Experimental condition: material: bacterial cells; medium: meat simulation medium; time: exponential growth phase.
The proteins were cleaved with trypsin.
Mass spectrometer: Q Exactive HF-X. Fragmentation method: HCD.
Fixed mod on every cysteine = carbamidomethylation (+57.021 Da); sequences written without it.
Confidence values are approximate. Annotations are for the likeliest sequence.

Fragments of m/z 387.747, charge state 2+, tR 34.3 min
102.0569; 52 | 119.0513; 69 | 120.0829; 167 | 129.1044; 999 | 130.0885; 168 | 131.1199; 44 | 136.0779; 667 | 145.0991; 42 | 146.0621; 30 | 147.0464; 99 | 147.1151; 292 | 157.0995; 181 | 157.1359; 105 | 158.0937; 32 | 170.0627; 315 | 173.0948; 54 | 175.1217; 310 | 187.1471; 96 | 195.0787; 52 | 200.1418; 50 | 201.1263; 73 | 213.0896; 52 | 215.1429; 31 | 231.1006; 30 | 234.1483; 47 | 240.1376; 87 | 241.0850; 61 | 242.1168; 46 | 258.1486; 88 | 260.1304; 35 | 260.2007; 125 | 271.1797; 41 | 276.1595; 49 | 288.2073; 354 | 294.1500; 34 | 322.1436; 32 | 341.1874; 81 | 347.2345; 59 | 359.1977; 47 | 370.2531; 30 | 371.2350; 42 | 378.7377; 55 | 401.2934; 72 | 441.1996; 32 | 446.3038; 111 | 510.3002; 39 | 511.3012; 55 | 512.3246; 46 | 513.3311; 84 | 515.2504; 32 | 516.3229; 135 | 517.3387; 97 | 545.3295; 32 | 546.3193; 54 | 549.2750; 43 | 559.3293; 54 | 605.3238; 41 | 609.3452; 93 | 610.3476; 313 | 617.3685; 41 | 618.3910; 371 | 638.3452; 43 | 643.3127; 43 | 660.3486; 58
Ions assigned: 147.1151 (y1 +K) | 260.2007 (y2 +L) | 446.3038 (y4 +SV) | 517.3387 (y5 +A) | 618.3910 (y6 +T) | 157.0995 (b2 +GV) | 258.1486 (b3 +T) | 130.0885 (y1-NH3) | 215.1429 (y4-NH3++) | 240.1376 (b3-H2O) | 129.1044 (a2) | 378.7377 (parent-H2O++) | 145.0991 (TA-CO internal) | 173.0948 (TA internal) | 201.1263 (VT internal) | 242.1168 (TAS-H2O internal) | 260.1304 (TAS internal) | 359.1977 (VTAS internal) | 371.2350 (ASVL internal)
Top candidate: GVTASVLK (probable, 95%)
Formula: C34H63N9O11
Calculated mass: 773.4647 Da
Bond coverage: 5 of 7
Order not shown by the fragments: G1-V2, S5-V6